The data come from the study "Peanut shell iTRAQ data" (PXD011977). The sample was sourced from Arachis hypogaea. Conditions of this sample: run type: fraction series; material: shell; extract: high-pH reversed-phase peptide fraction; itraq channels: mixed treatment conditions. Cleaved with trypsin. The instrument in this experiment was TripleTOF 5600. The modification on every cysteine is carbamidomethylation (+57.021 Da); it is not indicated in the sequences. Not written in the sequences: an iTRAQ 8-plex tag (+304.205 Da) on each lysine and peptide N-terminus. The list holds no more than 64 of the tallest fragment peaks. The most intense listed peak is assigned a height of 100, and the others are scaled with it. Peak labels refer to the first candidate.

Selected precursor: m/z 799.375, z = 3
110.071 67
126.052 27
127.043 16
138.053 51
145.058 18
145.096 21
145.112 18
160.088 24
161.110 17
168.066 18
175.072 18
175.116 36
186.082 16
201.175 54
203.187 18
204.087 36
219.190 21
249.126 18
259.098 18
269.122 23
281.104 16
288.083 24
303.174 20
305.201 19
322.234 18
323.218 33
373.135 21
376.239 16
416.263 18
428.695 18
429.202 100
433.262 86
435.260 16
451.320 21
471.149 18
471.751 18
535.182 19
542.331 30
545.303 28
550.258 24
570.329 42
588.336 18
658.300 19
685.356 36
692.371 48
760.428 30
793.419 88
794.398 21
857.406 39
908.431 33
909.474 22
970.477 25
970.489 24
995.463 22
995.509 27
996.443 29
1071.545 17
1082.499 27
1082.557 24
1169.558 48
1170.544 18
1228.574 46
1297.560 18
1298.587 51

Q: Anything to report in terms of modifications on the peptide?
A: Nope.

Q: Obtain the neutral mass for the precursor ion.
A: 2395.103 Da, which is the difference m/z − 1.00728 multiplied by 3.

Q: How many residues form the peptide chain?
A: A total of 18 residues.

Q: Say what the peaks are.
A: 175.12 [y1 +R] | 303.17 [y2 +Q] | 416.26 [y3 +I] | 545.30 [y4 +E] | 692.37 [y5 +F] | 793.42 [y6 +T] | 908.43 [y7 +D] | 995.46 [y8 +S] | 1082.50 [y9 +S] | 1169.56 [y10 +S] | 1298.59 [y11 +E] | 570.33 [b2 +QH] | 542.33 [a2] | 110.07 [imm H]

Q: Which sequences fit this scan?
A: QHNGDIEESSSDTFEIQR
Confidence in the match: 0.99
Close rivals: none

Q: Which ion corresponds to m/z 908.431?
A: Peak at m/z 908.431, assigned y7: the last 7 residues (DTFEIQR), charge 1+.

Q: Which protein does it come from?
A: 60S acidic ribosomal protein P3 (Ahy_A10g050391, A0A445B993), residues 19 to 36.